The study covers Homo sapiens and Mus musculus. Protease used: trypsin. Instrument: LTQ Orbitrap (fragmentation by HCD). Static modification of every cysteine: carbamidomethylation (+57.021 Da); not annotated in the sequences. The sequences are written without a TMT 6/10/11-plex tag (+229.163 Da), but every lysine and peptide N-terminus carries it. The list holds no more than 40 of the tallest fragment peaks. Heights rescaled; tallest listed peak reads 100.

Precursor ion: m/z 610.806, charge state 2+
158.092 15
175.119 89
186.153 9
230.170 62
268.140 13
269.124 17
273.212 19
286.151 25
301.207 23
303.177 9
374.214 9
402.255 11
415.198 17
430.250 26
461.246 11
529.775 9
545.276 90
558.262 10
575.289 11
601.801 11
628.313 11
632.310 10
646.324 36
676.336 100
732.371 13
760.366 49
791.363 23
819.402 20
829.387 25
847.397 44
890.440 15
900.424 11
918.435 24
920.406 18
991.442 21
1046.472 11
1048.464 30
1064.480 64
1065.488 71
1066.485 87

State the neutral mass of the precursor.
The expression (m/z − 1.00728) × 2 evaluates to 1219.597 Da.

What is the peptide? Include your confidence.
AEDTNSAQR
Posterior probability: 0.99
Competing matches: none close

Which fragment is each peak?
158.092 [y1-NH3], 175.119 [y1], 230.170 [cleaved tag], 273.212 [a1], 286.151 [y2-NH3], 301.207 [b1], 303.177 [y2], 374.214 [y3], 402.255 [a2], 430.250 [b2], 461.246 [y4], 545.276 [b3], 558.262 [y5-NH3], 575.289 [y5], 601.801 [precursor-H2O^2], 628.313 [b4-H2O], 646.324 [b4], 676.336 [y6], 732.371 [a5], 760.366 [b5], 791.363 [y7], 819.402 [a6], 829.387 [b6-H2O], 847.397 [b6], 890.440 [a7], 900.424 [b7-H2O], 918.435 [b7], 920.406 [y8]